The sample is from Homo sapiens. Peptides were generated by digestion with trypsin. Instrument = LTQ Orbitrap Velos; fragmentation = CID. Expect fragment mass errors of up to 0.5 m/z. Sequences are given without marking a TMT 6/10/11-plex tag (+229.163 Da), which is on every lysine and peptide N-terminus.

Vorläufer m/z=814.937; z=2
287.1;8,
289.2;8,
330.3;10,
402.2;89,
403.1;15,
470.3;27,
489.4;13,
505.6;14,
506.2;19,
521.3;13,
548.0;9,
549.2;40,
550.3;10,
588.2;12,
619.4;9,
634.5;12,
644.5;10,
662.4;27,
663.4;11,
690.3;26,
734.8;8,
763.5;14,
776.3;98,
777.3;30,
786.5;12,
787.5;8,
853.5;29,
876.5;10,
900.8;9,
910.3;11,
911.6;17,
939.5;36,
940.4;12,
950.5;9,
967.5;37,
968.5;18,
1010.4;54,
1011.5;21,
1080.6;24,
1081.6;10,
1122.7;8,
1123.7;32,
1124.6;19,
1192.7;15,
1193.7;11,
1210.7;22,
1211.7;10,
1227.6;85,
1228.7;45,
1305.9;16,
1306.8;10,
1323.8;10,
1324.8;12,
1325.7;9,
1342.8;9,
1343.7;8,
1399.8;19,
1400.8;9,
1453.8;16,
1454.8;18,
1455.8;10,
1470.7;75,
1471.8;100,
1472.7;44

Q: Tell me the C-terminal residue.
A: That is arginine (R).

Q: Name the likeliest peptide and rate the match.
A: GDFLNYALSLMR 0.99

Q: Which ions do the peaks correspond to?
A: y4 506.2, y5 619.4, y6 690.3, y7 853.5, y8 967.5, y9 1080.6, y10 1227.6, y11 1342.8, b1 287.1, b2 402.2, b3 549.2, b4 662.4, b5 776.3, b6 939.5, b7 1010.4, b8 1123.7, b9 1210.7, b10 1323.8, b11 1454.8, y2-NH3 289.2, y8-NH3 950.5, b4-H2O 644.5, b9-H2O 1192.7, a3 521.3, a4 634.5, b2 isotope 403.1, b3 isotope 550.3, b4 isotope 663.4, b5 isotope 777.3, b6 isotope 940.4, y8 isotope 968.5, b7 isotope 1011.5, y9 isotope 1081.6, b8 isotope 1124.6, b9-H2O isotope 1193.7, b9 isotope 1211.7, y10 isotope 1228.7, y11 isotope 1343.7, b11 isotope 1455.8

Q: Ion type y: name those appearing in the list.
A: y4, y5, y6, y7, y8, y9, y10 and y11.

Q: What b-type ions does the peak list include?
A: b1, b2, b3, b4, b5, b6, b7, b8, b9, b10 and b11.

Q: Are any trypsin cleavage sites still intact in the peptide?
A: None present.